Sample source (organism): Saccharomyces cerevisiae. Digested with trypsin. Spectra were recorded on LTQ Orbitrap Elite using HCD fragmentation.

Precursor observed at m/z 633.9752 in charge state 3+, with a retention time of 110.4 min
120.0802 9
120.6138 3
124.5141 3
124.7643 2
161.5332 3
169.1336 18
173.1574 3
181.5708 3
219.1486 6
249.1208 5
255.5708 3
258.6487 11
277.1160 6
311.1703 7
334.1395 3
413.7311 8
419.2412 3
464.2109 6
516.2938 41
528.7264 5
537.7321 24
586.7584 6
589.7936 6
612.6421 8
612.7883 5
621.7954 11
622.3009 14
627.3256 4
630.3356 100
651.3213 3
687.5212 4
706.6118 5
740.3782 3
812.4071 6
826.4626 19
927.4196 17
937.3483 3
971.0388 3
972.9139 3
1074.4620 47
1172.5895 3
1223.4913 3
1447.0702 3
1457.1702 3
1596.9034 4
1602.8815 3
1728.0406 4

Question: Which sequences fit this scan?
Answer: FEGIHDIDM[Oxidation]PVNPPFR, probability 99%

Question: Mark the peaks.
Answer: 120.0802 [imm. F], 249.1208 [a2], 258.6487 [y4^2], 277.1160 [b2], 311.1703 [internal-PVN], 334.1395 [b3], 413.7311 [y7^2], 419.2412 [y3], 464.2109 [b8^2], 516.2938 [y4], 528.7264 [b9-H2O^2], 537.7321 [b9^2], 612.6421 [p-CH4SO^3], 630.3356 [y5], 812.4071 [b7], 826.4626 [y7], 927.4196 [b8], 1074.4620 [b9]

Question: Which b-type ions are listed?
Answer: b2, b3, b7, b8 and b9.

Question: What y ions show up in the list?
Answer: y3, y4, y5 and y7.

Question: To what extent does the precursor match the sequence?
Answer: theoretical_mz=633.9734; error=+2.8 ppm.